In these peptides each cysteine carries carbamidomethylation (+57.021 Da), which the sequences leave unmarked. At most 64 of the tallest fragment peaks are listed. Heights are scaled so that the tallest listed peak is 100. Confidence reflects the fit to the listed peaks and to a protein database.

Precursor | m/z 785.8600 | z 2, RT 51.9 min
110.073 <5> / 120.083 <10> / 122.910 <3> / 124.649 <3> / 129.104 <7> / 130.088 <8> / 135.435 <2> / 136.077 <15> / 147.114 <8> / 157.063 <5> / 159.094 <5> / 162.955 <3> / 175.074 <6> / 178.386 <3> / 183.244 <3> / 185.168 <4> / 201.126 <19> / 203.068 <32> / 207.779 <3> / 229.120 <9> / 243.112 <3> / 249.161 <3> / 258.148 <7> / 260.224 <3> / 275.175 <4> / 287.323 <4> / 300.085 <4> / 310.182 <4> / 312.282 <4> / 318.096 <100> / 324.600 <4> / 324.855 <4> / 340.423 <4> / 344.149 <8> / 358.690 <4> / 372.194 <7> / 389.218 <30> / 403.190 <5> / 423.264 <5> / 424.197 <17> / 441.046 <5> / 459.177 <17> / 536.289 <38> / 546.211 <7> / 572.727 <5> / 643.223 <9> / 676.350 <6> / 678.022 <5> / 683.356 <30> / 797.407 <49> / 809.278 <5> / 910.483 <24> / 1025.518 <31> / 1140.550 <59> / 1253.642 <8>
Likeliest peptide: SDDLDDLNFFNQK, confident
Mods: none | Elemental formula: C68H99N17O26 | Mass error: +6.8 ppm | Backbone bonds with an ion: 11 of 12 | From protein: Eukaryotic translation initiation factor 2 subunit 2 (EIF2S2, P20042) | Protein's organism: Homo sapiens
Explained peaks:
  120.083 imm(F)
  129.104 y1-H2O
  130.088 y1-NH3
  147.114 y1
  175.074 a2
  201.126 DL-CO internal
  203.068 b2
  229.120 DL internal
  243.112 NQ internal
  258.148 y2-NH3
  275.175 y2
  300.085 b3-H2O
  318.096 b3
  344.149 DDL internal
  372.194 y3-NH3
  389.218 y3
  459.177 DDLD internal
  536.289 y4
  546.211 b5
  643.223 b6-H2O
  683.356 y5
  797.407 y6
  910.483 y7
  1025.518 y8
  1140.550 y9

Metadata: The sample material stems from Homo sapiens. Fragmentation was done with HCD.